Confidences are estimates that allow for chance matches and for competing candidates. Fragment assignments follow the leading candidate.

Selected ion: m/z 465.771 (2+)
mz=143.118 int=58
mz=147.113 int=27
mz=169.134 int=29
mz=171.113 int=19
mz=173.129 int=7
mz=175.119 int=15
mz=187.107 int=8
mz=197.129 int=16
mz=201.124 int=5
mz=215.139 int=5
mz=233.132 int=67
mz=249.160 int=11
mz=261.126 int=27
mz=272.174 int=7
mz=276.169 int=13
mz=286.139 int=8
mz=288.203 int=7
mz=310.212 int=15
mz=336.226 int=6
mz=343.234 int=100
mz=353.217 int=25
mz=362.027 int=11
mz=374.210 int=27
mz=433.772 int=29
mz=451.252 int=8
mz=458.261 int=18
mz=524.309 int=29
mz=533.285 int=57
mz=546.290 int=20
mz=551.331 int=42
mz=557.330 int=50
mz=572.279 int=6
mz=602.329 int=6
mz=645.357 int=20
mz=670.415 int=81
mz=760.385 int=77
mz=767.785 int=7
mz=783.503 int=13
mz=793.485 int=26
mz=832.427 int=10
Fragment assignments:
y1	147.11
y3	343.23
y4	458.26
y5	557.33
y6	670.42
y7	783.50
b2	261.13
b3	374.21
b2-CH4SO	197.13
b3-CH4SO	310.21
b5-CH4SO	524.31
a2	233.13
p-CH4SO^2	433.77
Proposed peptide: M(ox)LIVDPVK
Est. probability: 99%
Mods: oxidation on M1 | Chemical formula: C42H75N9O12S | Theoretical neutral mass: 929.5256 Da | Matched intensity: 49% | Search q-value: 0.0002 | Neutral mass: 929.527 Da | Residues whose order the peaks leave open: P6-V7

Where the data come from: Organism: Arabidopsis thaliana. Enzyme used for proteolysis: trypsin.